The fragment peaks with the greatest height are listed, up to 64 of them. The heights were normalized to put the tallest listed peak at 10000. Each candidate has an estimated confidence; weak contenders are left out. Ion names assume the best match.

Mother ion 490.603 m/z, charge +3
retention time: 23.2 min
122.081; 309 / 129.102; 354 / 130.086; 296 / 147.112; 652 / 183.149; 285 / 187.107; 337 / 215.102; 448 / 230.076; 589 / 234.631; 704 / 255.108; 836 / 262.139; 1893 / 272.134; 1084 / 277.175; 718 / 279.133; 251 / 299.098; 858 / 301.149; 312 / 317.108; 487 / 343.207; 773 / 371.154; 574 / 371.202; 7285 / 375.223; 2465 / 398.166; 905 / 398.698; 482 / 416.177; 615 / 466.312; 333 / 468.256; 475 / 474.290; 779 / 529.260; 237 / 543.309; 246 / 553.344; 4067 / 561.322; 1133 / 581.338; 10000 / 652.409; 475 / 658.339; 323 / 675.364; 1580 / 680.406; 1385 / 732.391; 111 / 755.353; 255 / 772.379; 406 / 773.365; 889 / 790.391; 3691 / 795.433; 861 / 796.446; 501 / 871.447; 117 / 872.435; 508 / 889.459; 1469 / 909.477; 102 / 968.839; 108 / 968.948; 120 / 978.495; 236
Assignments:
147.112 → y1
262.139 → y2
375.223 → y3
474.290 → y4
561.322 → y5
675.364 → y6
790.391 → y7
889.459 → y8
272.134 → b2
371.202 → b3
468.256 → b4
234.631 → b4 2+
581.338 → b5
680.406 → b6
795.433 → b7
909.477 → b8
129.102 → y1-H2O
130.086 → y1-NH3
543.309 → y5-H2O
658.339 → y6-NH3
772.379 → y7-H2O
773.365 → y7-NH3
871.447 → y8-H2O
872.435 → y8-NH3
255.108 → b2-NH3
978.495 → b9-H2O
343.207 → a3
553.344 → a5
652.409 → a6
187.107 → internal-SV
215.102 → internal-VD
230.076 → internal-DN
299.098 → internal-DNS-H2O
301.149 → internal-NSV
317.108 → internal-DNS
416.177 → internal-VDNS
466.312 → internal-RVPI
Proposed peptide: DRVPIVDNSVIDK
Probability: 0.99
Other candidates: none
Modifications: none | Elemental formula: C63H108N18O22 | Explained intensity: 91% | Bonds covered: 11 of 12 | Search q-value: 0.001 | Protein match: Ribosomal protein L7 (SS50377_17199, V6LF62) | Stretches of unproven order: D1-R2

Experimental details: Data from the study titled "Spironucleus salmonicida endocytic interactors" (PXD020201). The sample was sourced from Spironucleus salmonicida. The study looks at the endocytic system of Giardia lamblia and related metamonads, including clathrin heavy chain (CHC) and light chain across lineages. For Spironucleus salmonicida, HA-tagged CHC interactors were identified by native (non-cross-linked) co-immunoprecipitation, with co-IPs from non-transgenic wild-type parasites as controls. Conditions of this sample: extract: native anti-HA co-immunoprecipitation eluate. The protease here was trypsin. Mass spectrometer used: Orbitrap Fusion Lumos.